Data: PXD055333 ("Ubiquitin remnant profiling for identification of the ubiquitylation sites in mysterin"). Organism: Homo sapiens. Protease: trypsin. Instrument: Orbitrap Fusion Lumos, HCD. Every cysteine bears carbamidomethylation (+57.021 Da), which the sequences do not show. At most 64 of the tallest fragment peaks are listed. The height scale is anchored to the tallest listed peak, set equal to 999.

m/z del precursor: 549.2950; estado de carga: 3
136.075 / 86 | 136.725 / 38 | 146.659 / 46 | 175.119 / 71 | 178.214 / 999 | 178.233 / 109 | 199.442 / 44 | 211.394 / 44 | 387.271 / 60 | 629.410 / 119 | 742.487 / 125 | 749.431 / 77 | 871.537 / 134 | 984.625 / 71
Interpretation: CNTNTAIELK(+114.04)LVR
Chance of being right: 99%
Formula: C68H120N22O23S
Mass error: +0.9 ppm
Cleavages seen: 6 of 12
From protein: Histone acetyltransferase type B catalytic subunit (HAT1, O14929)
Measured neutral mass: 1644.863 Da
Fragment annotation:
* 175.119 = y1
* 387.271 = y3
* 629.410 = y4
* 742.487 = y5
* 871.537 = y6
* 984.625 = y7